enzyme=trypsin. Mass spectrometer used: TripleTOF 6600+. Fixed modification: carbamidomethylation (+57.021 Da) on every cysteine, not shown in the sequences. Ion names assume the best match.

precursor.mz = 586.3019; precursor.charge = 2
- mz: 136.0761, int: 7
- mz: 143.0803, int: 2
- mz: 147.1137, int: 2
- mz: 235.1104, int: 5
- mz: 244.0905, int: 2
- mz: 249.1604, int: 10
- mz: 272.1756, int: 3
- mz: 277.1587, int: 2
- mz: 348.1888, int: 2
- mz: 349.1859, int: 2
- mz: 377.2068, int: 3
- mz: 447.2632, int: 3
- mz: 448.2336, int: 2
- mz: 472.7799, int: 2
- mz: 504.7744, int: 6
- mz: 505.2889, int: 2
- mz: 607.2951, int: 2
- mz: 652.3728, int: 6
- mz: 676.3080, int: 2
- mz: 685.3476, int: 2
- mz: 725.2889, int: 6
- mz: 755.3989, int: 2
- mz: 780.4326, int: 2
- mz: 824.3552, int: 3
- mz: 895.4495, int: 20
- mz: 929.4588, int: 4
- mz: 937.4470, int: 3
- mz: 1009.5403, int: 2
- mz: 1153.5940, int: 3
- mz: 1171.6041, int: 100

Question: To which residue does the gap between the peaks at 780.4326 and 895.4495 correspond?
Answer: Taking the difference yields 115.0169, in agreement with aspartate (D), residue mass 115.0269.

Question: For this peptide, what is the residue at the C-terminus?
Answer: K (lysine).

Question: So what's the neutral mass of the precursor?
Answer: M = (m/z − 1.00728) × 2 = 1170.589 Da.

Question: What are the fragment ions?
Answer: 147.11 [y1 +K], 377.21 [y3 +TE], 652.37 [y5 +FK], 780.43 [y6 +Q], 895.45 [y7 +D], 448.23 [y7++], 504.77 [y8++ +L], 277.16 [b2 +YL], 249.16 [a2], 1171.60 [prec], 136.08 [imm Y]

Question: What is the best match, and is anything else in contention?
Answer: YLDQFKTEK (confidence 0.99)

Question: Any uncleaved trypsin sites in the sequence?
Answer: Count: 1. Location: after K6.

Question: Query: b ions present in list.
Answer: b2.